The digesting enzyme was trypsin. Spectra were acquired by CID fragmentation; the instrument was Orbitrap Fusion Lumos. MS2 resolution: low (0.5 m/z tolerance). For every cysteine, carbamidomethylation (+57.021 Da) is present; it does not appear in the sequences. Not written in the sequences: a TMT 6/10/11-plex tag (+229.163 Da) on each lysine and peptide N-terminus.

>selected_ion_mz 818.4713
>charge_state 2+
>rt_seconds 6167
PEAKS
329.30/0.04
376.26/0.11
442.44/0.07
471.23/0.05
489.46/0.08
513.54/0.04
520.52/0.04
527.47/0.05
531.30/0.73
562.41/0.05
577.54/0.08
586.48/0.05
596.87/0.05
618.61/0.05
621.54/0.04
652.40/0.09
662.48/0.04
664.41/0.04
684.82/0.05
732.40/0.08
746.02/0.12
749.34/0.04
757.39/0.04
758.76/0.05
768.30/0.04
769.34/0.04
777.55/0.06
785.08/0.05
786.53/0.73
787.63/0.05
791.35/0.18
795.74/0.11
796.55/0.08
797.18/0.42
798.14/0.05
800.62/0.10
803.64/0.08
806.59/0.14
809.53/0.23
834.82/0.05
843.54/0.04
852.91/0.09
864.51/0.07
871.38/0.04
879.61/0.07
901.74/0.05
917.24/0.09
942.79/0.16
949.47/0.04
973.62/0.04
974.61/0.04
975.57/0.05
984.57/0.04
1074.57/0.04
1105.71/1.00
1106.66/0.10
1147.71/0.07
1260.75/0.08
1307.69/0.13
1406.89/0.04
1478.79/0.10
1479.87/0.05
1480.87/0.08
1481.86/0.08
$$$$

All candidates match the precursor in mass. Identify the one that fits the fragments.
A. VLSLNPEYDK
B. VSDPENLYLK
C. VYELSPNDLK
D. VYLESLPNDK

Answer: B
Match counts for b and y ions: 5 for A, 13 for B, 7 for C and 4 for D.

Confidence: secure, 99%
Interpreted peaks:
ion	m/z
y1	376.26
y2	489.46
y3	652.40
y5	879.61
y7	1105.71
y9	1307.69
b1	329.30
b3	531.30
b5	757.39
b6	871.38
b7	984.57
b8	1147.71
b9	1260.75
precursor-H2O++	809.53
y7 isotope	1106.66